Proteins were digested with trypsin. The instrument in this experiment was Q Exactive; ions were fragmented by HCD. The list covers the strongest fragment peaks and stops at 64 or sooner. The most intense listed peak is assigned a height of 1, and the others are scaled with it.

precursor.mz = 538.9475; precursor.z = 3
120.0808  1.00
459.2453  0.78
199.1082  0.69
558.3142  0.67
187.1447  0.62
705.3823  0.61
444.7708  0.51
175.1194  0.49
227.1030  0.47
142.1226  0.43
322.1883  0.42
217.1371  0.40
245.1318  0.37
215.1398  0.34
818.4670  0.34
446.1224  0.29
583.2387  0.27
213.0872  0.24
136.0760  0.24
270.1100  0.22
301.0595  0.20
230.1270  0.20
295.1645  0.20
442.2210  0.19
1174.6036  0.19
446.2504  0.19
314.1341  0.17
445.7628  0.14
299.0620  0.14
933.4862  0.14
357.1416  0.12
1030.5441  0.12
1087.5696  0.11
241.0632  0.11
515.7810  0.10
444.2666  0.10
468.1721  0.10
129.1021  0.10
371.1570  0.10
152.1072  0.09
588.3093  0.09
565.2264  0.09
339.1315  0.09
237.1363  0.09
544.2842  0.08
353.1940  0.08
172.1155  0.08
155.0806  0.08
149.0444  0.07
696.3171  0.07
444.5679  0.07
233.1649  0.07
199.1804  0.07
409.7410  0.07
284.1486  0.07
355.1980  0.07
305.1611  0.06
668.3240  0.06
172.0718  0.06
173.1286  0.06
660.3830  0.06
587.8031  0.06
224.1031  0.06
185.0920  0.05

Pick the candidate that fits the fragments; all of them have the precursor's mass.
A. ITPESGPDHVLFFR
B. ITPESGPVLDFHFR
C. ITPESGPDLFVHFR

C
b and y ions matched: 12 for A, 12 for B and 17 for C.

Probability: 99%
Fragment assignments: immonium F (120.08); GP internal (155.08); y1 (175.12); PD-28 internal (185.09); a2 (187.14); TP internal (199.11); PD internal (213.09); b2 (215.14); PE internal (227.10); y3^2 (230.13); VH internal (237.14); GPD internal (270.11); y2-17 (305.16); PES internal (314.13); y2 (322.19); y5^2 (353.19); SGPD internal (357.14); PESG internal (371.16); y6^2 (409.74); y3-17 (442.22); y3 (459.25); y8^2 (515.78); y9^2 (544.28); y4 (558.31); PESGPD internal (583.24); y10^2 (587.80); y5 (705.38); y6 (818.47); y7 (933.49); y8 (1030.54); y9 (1087.57); y10 (1174.60)